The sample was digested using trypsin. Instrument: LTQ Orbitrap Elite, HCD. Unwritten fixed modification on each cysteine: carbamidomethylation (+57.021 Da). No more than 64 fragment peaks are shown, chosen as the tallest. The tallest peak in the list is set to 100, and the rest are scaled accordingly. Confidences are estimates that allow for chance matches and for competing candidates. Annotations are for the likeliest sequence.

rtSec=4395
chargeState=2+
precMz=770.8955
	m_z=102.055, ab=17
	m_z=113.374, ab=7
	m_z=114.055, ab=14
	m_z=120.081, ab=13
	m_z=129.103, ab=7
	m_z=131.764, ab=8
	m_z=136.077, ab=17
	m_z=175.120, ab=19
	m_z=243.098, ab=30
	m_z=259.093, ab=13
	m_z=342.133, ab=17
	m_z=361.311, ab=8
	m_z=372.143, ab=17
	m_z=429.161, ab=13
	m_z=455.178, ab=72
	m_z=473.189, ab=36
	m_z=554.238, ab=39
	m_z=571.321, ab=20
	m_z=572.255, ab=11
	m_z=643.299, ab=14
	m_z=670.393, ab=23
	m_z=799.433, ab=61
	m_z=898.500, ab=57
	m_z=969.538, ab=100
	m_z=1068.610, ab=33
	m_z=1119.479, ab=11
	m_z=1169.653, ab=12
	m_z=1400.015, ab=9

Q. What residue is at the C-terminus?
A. It is arginine (R).

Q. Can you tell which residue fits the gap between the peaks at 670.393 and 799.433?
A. The spacing comes out at 129.040. That corresponds to glutamate (E), residue mass 129.043.

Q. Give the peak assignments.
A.
mz,ion
175.120,y1+ +R
571.321,y5+
670.393,y6+ +V
799.433,y7+ +E
898.500,y8+ +V
969.538,y9+ +A
1068.610,y10+ +V
1169.653,y11+ +T
114.055,b1+ +(+42.01)-A
243.098,b2+ +E
372.143,b3+ +E
473.189,b4+ +T
572.255,b5+ +V
643.299,b6+ +A
455.178,b4-H2O+
259.093,EE internal
102.055,imm(E)

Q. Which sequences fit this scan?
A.
#1 (+42.01)-AEETVAVEVPVAER	near certain, 99%

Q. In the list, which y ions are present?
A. y1, y5, y6, y7, y8, y9, y10 and y11.

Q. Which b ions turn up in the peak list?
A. b1, b2, b3, b4, b5 and b6.

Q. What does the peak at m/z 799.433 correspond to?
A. m/z 799.433 is identified as y7+, representing the last 7 residues (EVPVAER), charge 1+.

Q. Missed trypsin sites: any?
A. The peptide contains none.